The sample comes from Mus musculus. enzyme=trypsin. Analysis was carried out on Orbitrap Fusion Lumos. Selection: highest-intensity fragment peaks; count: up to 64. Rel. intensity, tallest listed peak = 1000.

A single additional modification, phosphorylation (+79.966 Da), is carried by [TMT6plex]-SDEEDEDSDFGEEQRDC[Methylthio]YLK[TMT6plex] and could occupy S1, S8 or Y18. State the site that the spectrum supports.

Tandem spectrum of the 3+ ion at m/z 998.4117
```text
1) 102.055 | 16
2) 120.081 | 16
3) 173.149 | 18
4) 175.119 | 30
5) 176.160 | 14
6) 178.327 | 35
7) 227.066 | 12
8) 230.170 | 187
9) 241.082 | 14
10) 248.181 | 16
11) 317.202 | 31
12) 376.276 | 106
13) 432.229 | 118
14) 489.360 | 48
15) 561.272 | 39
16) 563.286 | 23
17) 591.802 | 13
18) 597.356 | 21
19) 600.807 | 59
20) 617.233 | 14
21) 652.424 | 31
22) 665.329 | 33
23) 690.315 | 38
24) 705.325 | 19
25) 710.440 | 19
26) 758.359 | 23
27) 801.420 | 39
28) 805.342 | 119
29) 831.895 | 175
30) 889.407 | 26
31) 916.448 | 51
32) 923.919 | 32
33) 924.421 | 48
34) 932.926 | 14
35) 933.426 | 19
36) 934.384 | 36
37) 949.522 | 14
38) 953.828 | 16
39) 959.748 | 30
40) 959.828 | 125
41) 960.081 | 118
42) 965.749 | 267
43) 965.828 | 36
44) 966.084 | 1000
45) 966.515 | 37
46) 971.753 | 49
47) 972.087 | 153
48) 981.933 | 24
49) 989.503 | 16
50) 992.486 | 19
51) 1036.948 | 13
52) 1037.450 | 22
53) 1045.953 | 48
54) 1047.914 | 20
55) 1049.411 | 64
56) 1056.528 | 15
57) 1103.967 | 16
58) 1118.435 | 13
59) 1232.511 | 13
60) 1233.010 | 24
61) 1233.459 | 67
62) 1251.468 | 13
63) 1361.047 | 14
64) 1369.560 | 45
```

The fragment evidence, b2 at 432.229, b5 at 805.342 and b7 at 1049.411, agrees with S8 but not with S1. The fragment evidence, y7++ at 600.807, y11++ at 831.895 and y5 at 916.448, agrees with S8 but not with Y18. The position is S8, as in [TMT6plex]-SDEEDEDS[Phospho]DFGEEQRDC[Methylthio]YLK[TMT6plex].

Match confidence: 99%
Peak identities:
mz,ion
102.06,immonium E
120.08,immonium F
230.17,cleaved tag
317.20,b1
376.28,y1
432.23,b2
489.36,y2
561.27,b3
591.80,y7-H2O++
600.81,y7++
652.42,y3
665.33,y8++
690.32,b4
758.36,y10++
801.42,y4
805.34,b5
831.90,y11++
889.41,y12++
916.45,y5
923.92,y13-H3PO4++
924.42,y13-H3PO4++ M+1
934.38,b6
965.75,p-H3PO4+++
1045.95,y15-H3PO4++
1047.91,b16-H3PO4++
1049.41,b7
1118.44,b8-H3PO4
1232.51,y18-H3PO4++
1233.01,y18-H3PO4++ M+1
1233.46,b9-H3PO4